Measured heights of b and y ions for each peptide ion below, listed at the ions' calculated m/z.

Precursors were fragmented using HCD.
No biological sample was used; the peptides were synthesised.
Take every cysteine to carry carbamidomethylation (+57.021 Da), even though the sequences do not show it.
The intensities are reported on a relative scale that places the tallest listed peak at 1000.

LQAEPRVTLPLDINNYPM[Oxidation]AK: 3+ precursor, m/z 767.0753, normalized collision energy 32
462.238 | 1000 y4
1008.584 | 994 b9
242.150 | 556 b2
853.387 | 482 y7
1029.538 | 362 y18++
1333.747 | 348 b12
895.500 | 255 b8
625.301 | 236 y5
739.344 | 221 y6
313.187 | 205 b3
1081.498 | 195 y9
929.498 | 184 y16++
646.321 | 176 y11++
966.471 | 148 y8
667.377 | 130 b12++
1291.635 | 114 y11
553.322 | 108 b10++
448.253 | 97 b8++
442.230 | 87 b4
1218.720 | 79 b11
147.113 | 68 y1
218.150 | 68 y2
1194.582 | 60 y10
365.185 | 36 y3
504.795 | 31 b9++
994.019 | 28 y17++
837.962 | 23 b15++
695.383 | 22 b6
723.919 | 22 b13++

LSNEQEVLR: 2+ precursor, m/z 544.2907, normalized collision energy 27
887.458 | 1000 y7
974.490 | 862 y8
644.373 | 780 y5
773.415 | 506 y6
516.314 | 492 y4
201.123 | 448 b2
175.119 | 436 y1
288.203 | 429 y2
444.233 | 351 y7++
387.271 | 239 y3
487.749 | 197 y8++
800.378 | 80 b7
315.166 | 76 b3
913.463 | 48 b8
572.267 | 46 b5
701.310 | 37 b6
387.211 | 28 y6++
322.690 | 14 y5++

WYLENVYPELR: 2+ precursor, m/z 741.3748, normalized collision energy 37
514.298 | 1000 y4
677.362 | 950 y5
1132.600 | 920 y9
890.473 | 733 y7
1019.516 | 696 y8
175.119 | 584 y1
350.150 | 538 b2
288.203 | 484 y2
776.430 | 354 y6
1295.663 | 249 y10
463.234 | 103 b3
417.246 | 58 y3
592.277 | 38 b4

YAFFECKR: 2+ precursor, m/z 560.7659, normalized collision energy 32
739.356 | 1000 y5
886.424 | 966 y6
443.716 | 847 y6++
235.108 | 648 b2
592.287 | 622 y4
479.234 | 421 y7++
957.461 | 298 y7
370.181 | 280 y5++
463.245 | 263 y3
175.119 | 193 y1
382.176 | 121 b3
303.214 | 42 y2
296.647 | 13 y4++
529.245 | 6 b4

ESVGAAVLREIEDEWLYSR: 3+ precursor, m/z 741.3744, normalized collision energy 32
953.987 | 1000 y16++
889.957 | 547 y14++
854.439 | 329 y13++
925.476 | 240 y15++
1003.521 | 227 y17++
804.904 | 197 y12++
853.420 | 180 y6
724.378 | 157 y5
538.298 | 145 y4
425.214 | 134 y3
968.447 | 104 y7
217.082 | 98 b2
1097.490 | 88 y8
175.119 | 66 y1
748.362 | 63 y11++
1047.037 | 56 y18++
262.151 | 48 y2
1339.616 | 32 y10
1210.574 | 27 y9
1369.696 | 15 b13
1012.542 | 14 b10
1498.738 | 9 b14
883.500 | 8 b9
685.352 | 8 b13++
373.172 | 7 b4
1125.626 | 5 b11
362.692 | 5 y5++
444.209 | 4 b5
316.150 | 4 b3
515.246 | 4 b6

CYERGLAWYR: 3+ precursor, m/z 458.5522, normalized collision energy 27
525.778 | 1000 y8++
607.309 | 863 y9++
524.262 | 541 y3
595.299 | 513 y4
338.182 | 286 y2
175.119 | 266 y1
461.256 | 196 y7++
779.350 | 112 b6
666.266 | 109 b5
850.388 | 92 b7
298.153 | 64 y4++
333.637 | 56 b5++
390.179 | 45 b6++
765.404 | 44 y6
262.634 | 37 y3++
425.697 | 28 b7++
324.101 | 20 b2

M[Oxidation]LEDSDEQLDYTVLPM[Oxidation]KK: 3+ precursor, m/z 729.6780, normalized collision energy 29
519.296 | 1000 y4
963.954 | 398 y16++
261.127 | 393 b2
632.380 | 389 y5
832.496 | 347 y7
1110.586 | 315 y9
731.448 | 293 y6
899.432 | 281 y15++
390.169 | 248 b3
995.559 | 243 y8
707.255 | 154 b6
1223.670 | 153 y10
841.919 | 143 y14++
498.283 | 120 y8++
1192.467 | 110 b10
836.298 | 108 b7
555.797 | 96 y9++
505.196 | 92 b4
1020.496 | 84 y17++
740.889 | 79 y12++
798.403 | 78 y13++
275.208 | 76 y2
147.113 | 68 y1
612.339 | 62 y10++
676.368 | 60 y11++
416.752 | 59 y7++
1077.440 | 58 b9
592.228 | 50 b5
316.694 | 34 y5++
422.243 | 23 y3
1351.729 | 22 y11
366.228 | 21 y6++
260.152 | 17 y4++
1456.578 | 14 b12